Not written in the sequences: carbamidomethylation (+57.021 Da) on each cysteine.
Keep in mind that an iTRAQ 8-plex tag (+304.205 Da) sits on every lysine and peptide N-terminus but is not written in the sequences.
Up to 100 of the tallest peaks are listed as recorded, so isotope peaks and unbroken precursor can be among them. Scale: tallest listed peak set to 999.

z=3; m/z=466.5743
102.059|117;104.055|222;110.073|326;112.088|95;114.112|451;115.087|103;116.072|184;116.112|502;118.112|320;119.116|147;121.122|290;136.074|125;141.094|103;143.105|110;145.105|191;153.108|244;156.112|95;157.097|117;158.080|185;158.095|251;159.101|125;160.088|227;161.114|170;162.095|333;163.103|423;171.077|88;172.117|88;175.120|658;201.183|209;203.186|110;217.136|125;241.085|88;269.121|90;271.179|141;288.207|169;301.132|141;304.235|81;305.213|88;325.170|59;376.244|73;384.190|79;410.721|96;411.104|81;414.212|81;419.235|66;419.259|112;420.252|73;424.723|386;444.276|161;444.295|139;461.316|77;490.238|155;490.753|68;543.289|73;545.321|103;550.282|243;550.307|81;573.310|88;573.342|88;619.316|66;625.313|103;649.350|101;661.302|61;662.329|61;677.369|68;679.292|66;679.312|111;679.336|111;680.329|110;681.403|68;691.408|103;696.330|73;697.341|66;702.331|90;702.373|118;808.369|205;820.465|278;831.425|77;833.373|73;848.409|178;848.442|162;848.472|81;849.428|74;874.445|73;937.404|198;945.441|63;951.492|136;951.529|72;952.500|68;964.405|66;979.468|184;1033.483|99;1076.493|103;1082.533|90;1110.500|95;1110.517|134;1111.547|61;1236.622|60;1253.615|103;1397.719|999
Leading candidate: REEEMMIR (0.99)
PTMs: only the fixed ones
Elemental formula: C50[13C]7H100N17[15N]O18S2
Theoretical neutral mass: 1396.7110 Da
Intensity explained: 44%
From protein: RRM domain-containing protein (SFPQ, A0ABI7ZG06)
Location: 568-575
Marked peaks: 104.055 -> immonium M; 112.088 -> immonium R-NH3; 114.112 -> tag reporter; 116.112 -> tag reporter; 118.112 -> tag reporter; 119.116 -> tag reporter; 121.122 -> tag reporter; 158.095 -> y1-NH3; 175.120 -> y1; 271.179 -> y2-NH3; 288.207 -> y2; 305.213 -> tag ion; 419.235 -> y3; 424.723 -> b4^2; 461.316 -> b1; 490.238 -> b5^2; 550.282 -> y4; 661.302 -> y5-H2O; 679.336 -> y5; 691.408 -> a3; 702.373 -> b3-NH3; 808.369 -> y6; 831.425 -> b4-NH3; 848.442 -> b4; 937.404 -> y7; 979.468 -> b5; 1110.517 -> b6; 1397.719 -> prec

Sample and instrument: The sample under study is from Felis catus. Protease for the digest: trypsin. The mass spectrometer was TripleTOF 5600.